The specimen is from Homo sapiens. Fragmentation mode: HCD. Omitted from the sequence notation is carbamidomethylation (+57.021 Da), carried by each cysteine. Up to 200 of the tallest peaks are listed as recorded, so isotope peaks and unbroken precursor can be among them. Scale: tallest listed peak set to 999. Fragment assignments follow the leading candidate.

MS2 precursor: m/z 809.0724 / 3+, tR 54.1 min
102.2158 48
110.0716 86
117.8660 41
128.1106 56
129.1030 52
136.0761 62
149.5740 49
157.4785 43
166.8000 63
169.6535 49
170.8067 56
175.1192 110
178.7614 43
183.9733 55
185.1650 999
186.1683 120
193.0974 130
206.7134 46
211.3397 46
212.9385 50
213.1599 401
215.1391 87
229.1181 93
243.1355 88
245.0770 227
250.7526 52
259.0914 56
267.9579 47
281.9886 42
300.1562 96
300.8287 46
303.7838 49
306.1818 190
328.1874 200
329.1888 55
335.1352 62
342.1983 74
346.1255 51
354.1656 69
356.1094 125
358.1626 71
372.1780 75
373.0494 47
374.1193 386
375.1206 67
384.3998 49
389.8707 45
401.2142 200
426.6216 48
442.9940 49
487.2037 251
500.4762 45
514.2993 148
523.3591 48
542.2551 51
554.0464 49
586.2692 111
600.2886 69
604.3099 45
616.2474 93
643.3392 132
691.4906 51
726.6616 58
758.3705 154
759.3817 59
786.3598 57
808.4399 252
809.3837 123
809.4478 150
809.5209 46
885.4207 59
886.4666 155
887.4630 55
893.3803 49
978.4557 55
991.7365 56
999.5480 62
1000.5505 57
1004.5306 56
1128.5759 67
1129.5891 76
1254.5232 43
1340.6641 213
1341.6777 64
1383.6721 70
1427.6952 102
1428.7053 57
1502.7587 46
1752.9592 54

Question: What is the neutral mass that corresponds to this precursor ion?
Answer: 2424.195 Da, obtained as 3 × (m/z − 1.00728).

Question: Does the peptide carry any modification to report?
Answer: No reportable modification.

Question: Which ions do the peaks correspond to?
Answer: 175.1192 is y1, 401.2142 is y3, 514.2993 is y4, 643.3392 is y5, 758.3705 is y6, 886.4666 is y7, 999.5480 is y8, 1128.5759 is y9, 1340.6641 is y11, 1427.6952 is y12, 213.1599 is b2, 328.1874 is b3, 586.2692 is b5, 885.4207 is b8, 185.1650 is a2, 215.1391 is EL-CO internal, 229.1181 is LD internal, 243.1355 is EL internal, 245.0770 is DE internal, 259.0914 is EE internal, 300.1562 is LEG internal, 354.1656 is EEL-H2O internal, 356.1094 is DEE-H2O internal, 358.1626 is LDE internal, 372.1780 is EEL internal, 374.1193 is DEE internal, 487.2037 is LDEE internal, 186.1683 is a2 isotope, 329.1888 is b3 isotope, 375.1206 is DEE internal isotope, 887.4630 is y7 isotope, 1000.5505 is y8 isotope, 1129.5891 is y9 isotope, 1341.6777 is y11 isotope, 1428.7053 is y12 isotope

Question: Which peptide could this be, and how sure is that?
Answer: VLDEELEGISPDELKDELPER - very high, 99%

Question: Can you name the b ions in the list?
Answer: b2, b3, b5 and b8.